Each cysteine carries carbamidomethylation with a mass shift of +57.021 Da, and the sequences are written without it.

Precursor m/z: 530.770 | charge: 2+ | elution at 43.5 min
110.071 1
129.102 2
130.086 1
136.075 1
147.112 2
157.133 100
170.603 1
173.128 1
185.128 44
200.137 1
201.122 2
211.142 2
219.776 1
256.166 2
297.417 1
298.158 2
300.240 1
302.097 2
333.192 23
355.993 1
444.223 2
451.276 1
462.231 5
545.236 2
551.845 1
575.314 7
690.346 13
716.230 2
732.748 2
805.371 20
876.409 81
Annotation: 147.112 is y1, 333.192 is y2, 462.231 is y3, 575.314 is y4, 690.346 is y5, 805.371 is y6, 876.409 is y7, 185.128 is b2, 256.166 is b3, 129.102 is y1-H2O, 130.086 is y1-NH3, 444.223 is y3-H2O, 157.133 is a2, 302.097 is internal ADD
Match: ALADDLEWK
Conf.: 0.99
PTMs: none
Taxon: Homo sapiens
Observed mass: 1059.525 Da

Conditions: The sample material stems from Homo sapiens. For these spectra the fragmentation method was HCD.